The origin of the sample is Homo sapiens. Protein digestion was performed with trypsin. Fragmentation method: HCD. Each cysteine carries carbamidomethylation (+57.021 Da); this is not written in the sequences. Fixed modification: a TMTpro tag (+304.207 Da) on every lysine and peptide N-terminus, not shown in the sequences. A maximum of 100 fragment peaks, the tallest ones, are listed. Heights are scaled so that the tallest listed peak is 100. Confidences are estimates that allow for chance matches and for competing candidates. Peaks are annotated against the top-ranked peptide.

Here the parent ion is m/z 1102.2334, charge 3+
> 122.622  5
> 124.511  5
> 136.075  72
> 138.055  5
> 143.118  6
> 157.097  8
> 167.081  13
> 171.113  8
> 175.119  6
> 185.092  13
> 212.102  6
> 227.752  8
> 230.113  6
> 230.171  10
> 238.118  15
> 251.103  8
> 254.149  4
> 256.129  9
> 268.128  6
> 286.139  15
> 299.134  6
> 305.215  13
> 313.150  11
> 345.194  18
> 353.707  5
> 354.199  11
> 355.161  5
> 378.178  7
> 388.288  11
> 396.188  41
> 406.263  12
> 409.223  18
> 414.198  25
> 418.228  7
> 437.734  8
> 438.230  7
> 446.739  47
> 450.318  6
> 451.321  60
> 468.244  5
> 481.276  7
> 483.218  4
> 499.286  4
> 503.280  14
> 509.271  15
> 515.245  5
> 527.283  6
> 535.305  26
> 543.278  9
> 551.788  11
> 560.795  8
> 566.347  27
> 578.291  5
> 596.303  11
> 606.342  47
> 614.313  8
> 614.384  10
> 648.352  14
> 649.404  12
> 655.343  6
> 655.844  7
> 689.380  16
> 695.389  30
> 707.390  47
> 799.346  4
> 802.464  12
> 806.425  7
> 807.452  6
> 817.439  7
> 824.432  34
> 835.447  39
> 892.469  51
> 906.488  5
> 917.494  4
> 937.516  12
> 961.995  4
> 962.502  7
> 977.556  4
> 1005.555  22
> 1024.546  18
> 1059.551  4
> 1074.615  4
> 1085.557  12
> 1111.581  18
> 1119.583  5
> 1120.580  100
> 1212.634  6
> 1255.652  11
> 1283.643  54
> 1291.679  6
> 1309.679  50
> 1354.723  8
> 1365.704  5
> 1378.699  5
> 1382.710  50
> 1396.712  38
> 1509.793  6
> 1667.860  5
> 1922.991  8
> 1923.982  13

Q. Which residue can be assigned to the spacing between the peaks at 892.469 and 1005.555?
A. With a residue mass of 113.084, leucine or isoleucine (L/I) matches the gap of 113.086.

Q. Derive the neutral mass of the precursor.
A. Taking the proton mass 1.00728 off the m/z and then multiplying by 3 gives 3303.678 Da.

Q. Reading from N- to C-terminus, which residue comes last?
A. K (lysine).

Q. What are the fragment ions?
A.
  451.32 y1
  566.35 y2
  695.39 y3
  824.43 y4
  937.52 y5
  1024.55 y6
  1111.58 y7
  1212.63 y8
  1309.68 y9
  655.34 y9^2+
  1396.71 y10
  1509.79 y11
  1667.86 y13
  1922.99 y16
  962.00 y16^2+
  406.26 b1
  535.31 b2
  606.34 b3
  707.39 b4
  835.45 b5
  892.47 b6
  1005.56 b7
  1120.58 b8
  1283.64 b9
  1382.71 b10
  806.43 y4-H2O
  1291.68 y9-H2O
  1378.70 y10-H2O
  689.38 b4-H2O
  817.44 b5-H2O
  807.45 a5
  977.56 a7
  1255.65 a9
  1354.72 a10
  143.12 int. GL-CO
  157.10 int. PS-CO
  167.08 int. PS-H2O
  171.11 int. GL
  185.09 int. PS
  212.10 int. TQ-H2O
  230.11 int. TQ
  238.12 int. PSA-H2O
  256.13 int. PSA
  286.14 int. GLD
  313.15 int. PSAG
  414.20 int. QGLD
  527.28 int. PSAGTI
  136.08 imm. Y
  305.22 cleaved tag
  655.84 y9^2+ iso1
  962.50 y16^2+ iso1
  1923.98 y16 iso1

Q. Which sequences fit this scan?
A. {"TEATQGLDYVPSAGTISPTSSLEEDK": "99%"}